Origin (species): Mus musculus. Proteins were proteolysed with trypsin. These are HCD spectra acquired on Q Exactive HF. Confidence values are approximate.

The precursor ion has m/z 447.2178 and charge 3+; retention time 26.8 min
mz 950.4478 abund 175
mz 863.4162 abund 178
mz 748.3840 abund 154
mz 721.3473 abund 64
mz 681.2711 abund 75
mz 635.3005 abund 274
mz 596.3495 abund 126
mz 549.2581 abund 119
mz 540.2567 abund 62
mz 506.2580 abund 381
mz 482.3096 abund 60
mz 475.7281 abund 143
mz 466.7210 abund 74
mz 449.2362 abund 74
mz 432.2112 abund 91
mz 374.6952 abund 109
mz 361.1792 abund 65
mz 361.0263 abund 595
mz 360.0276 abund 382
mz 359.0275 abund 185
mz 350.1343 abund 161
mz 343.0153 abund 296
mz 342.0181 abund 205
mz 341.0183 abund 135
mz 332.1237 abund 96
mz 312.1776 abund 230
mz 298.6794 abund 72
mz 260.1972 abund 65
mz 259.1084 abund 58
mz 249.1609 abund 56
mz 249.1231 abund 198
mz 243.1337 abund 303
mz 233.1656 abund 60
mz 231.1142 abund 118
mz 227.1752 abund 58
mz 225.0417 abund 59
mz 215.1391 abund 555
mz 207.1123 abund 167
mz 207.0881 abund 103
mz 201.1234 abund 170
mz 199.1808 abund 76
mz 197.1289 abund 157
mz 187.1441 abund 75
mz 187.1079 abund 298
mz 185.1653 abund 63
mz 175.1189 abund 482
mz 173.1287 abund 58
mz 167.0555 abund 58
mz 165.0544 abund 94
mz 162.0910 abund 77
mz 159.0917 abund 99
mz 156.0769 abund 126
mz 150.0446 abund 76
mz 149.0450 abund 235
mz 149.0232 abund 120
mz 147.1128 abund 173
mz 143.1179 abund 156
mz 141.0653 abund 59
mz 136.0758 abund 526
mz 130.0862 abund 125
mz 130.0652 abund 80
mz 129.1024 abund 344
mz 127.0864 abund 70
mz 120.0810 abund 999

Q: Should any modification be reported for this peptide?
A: The answer is no.

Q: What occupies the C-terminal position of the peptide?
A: Arginine, i.e. R.

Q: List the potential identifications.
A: IEFSDLEGHHR, probability 99%

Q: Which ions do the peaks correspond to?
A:
* 120.0810 = immonium F
* 175.1189 = y1
* 215.1391 = a2
* 243.1337 = b2
* 312.1776 = y2
* 332.1237 = int FSD-H2O
* 350.1343 = int FSD
* 374.6952 = y6 2+
* 432.2112 = y7 2+
* 449.2362 = y3
* 466.7210 = y8-H2O 2+
* 475.7281 = y8 2+
* 506.2580 = y4
* 540.2567 = y9-H2O 2+
* 549.2581 = y9 2+
* 635.3005 = y5
* 748.3840 = y6
* 863.4162 = y7
* 950.4478 = y8

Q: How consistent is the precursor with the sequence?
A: -0.1 ppm, based on a calculated m/z of 447.2178.

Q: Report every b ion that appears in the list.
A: b2.

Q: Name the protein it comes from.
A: Low-density lipoprotein receptor-related protein 2 (Lrp2, A2ARV4), residues 3391 to 3401.